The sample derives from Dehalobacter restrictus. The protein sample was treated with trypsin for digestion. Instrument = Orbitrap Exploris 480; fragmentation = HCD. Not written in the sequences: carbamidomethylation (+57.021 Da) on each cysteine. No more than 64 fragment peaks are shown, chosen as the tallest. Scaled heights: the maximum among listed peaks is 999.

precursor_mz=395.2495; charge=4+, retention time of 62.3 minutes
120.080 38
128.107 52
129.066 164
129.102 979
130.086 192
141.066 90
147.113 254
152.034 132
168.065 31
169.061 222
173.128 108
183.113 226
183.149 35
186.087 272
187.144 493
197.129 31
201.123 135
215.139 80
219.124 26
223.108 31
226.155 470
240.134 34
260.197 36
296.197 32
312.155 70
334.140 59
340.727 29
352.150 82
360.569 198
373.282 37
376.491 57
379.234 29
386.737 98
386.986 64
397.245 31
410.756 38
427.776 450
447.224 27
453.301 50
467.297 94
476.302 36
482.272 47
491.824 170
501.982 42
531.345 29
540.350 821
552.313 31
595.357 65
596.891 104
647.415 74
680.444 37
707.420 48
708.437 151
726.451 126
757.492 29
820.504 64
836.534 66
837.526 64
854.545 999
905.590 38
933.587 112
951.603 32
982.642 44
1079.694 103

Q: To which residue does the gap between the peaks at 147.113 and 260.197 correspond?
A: A gap of 113.084 fits leucine or isoleucine (L/I), residue mass 113.084.

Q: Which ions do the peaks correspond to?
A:
m/z 147.113: y1 +K
m/z 260.197: y2 +L
m/z 373.282: y3 +L
m/z 187.144: y3^2+
m/z 757.492: y6 +IRD
m/z 854.545: y7 +P
m/z 427.776: y7^2+
m/z 982.642: y8 +K
m/z 491.824: y8^2+
m/z 1079.694: y9 +P
m/z 540.350: y9^2+
m/z 360.569: y9^3+
m/z 596.891: y10^2+ +I
m/z 647.415: y11^2+ +T
m/z 186.087: b2 +GQ
m/z 129.102: y1-H2O
m/z 130.086: y1-NH3
m/z 836.534: y7-H2O
m/z 837.526: y7-NH3
m/z 531.345: y9-H2O^2+
m/z 169.061: b2-NH3
m/z 173.128: VT-CO internal
m/z 183.113: VT-H2O internal
m/z 197.129: TI-H2O internal
m/z 201.123: VT internal
m/z 215.139: TI internal
m/z 226.155: PK internal
m/z 482.272: PIRD internal
m/z 595.357: PIRDL internal
m/z 707.420: PKPIRD internal
m/z 708.437: PIRDLL internal

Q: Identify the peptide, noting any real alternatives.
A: GQVTIPKPIRDLLK (prob. 0.99)

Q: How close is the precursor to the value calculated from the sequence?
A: The computed m/z is 395.2489; the error is therefore +1.5 ppm.

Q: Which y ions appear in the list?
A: y1, y2, y3, y6, y7, y8, y9, y10 and y11.